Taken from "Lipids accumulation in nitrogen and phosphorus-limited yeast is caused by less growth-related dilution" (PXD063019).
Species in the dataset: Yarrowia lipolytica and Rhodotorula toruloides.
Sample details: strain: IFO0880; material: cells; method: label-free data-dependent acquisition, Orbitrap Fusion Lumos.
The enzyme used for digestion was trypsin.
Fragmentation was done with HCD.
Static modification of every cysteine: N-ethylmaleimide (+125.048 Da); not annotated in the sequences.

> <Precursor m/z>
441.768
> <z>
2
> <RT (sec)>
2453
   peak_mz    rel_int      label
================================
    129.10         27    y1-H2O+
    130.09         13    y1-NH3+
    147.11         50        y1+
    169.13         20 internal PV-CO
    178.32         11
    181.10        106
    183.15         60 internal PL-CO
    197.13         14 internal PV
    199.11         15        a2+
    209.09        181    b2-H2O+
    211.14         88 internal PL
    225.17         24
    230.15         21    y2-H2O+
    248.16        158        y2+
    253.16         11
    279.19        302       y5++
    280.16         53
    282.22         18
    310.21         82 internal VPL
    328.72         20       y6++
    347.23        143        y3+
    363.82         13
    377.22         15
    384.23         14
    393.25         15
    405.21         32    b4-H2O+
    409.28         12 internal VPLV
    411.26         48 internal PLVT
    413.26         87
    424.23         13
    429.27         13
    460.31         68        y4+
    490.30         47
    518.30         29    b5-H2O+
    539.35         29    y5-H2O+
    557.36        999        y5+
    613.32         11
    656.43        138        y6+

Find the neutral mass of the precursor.
By the relation M = (m/z − 1.00728) × 2, M is 881.521 Da.

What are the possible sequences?
EPVPLVTK
How sure: firm, 99%

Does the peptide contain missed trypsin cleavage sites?
None.

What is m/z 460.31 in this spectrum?
m/z 460.31 represents y4+, namely the last 4 residues (LVTK), charge 1+.

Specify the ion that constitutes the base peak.
That peak, m/z 557.36, is y5+: the last 5 residues (PLVTK), charge 1+.

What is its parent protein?
5'-3' exoribonuclease (FGENESH: predicted gene_5.555, A0A0K3CBL7, Rhodotorula toruloides), residues 879 to 886 (not unique: other genes encoding it, 1).